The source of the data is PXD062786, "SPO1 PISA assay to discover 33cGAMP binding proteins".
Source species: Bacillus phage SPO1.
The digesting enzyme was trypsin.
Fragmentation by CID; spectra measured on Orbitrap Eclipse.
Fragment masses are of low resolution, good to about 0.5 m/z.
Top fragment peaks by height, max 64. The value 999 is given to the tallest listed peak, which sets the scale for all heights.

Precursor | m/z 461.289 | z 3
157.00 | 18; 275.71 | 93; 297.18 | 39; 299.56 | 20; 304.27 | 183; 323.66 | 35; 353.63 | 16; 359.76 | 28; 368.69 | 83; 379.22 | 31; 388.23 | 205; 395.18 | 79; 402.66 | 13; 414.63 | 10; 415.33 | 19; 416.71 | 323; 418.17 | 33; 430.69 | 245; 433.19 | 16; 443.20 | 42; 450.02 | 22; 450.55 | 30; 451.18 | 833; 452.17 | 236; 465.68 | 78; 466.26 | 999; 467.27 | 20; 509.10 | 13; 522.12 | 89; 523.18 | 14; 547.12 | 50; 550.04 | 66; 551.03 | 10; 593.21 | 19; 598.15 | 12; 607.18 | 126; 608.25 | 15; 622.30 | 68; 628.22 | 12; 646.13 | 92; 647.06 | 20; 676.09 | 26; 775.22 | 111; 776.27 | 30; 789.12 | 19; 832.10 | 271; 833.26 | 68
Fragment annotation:
| m/z | ion |
|---|---|
| 451.18 | y1 |
| 550.04 | y2 |
| 275.71 | y2++ |
| 607.18 | y3 |
| 304.27 | y3++ |
| 368.69 | y4++ |
| 547.12 | b2 |
| 646.13 | b3 |
| 775.22 | b4 |
| 388.23 | b4++ |
| 832.10 | b5 |
| 416.71 | b5++ |
| 466.26 | b6++ |
| 379.22 | b4-H2O++ |
| 452.17 | y1 isotope |
| 551.03 | y2 isotope |
| 608.25 | y3 isotope |
| 647.06 | b3 isotope |
| 776.27 | b4 isotope |
| 833.26 | b5 isotope |
Best candidate: [TMTpro]-IEVEGVK[TMTpro] (secure, 99%)
Molecular formula: C50[13C]14H110N10[15N]4O18
Theoretical neutral mass: 1380.8474 Da
Share of listed intensity explained: 79%
Bonds covered: 5 of 6
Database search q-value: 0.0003
Stretches of unproven order: I1-E2